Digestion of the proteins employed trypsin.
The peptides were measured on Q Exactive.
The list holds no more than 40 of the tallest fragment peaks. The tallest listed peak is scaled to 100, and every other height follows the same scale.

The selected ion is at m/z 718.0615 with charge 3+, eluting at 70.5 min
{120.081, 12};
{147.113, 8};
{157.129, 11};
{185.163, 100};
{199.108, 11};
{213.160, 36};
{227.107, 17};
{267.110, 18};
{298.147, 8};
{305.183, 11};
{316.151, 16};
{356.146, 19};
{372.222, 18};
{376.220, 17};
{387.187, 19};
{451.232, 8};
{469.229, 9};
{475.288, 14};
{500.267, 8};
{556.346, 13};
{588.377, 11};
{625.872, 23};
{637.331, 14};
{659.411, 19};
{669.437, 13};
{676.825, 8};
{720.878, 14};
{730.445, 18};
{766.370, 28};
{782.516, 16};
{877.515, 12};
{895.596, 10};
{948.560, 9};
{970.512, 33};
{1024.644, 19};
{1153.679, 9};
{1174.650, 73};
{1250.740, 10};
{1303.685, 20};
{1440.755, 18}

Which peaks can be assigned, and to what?
* 147.113 = y1 +K
* 305.183 = y3 +SA
* 376.220 = y4 +A
* 475.288 = y5 +V
* 588.377 = y6 +L
* 659.411 = y7 +A
* 730.445 = y8 +A
* 877.515 = y9 +F
* 948.560 = y10 +A
* 1174.650 = y12 +PE
* 1303.685 = y13 +E
* 1440.755 = y14 +H
* 720.878 = y14++
* 970.512 = y19++
* 213.160 = b2 +VL
* 185.163 = a2
* 267.110 = int(HE)
* 316.151 = int(LSD)
* 356.146 = int(EPE)
* 387.187 = int(SDIA)
* 451.232 = int(AIHE)
* 120.081 = immonium F

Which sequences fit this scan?
VLSDIAIHEPEAFAALVASAK (0.99)
Probable second peptide in the scan: AIPEEILLAIGPAK, 2+, precursor 717.93. Ions: y4 372.222, y6 556.346, y8 782.516, y9 895.596, y10 1024.644, y11 1153.679, y12 1250.740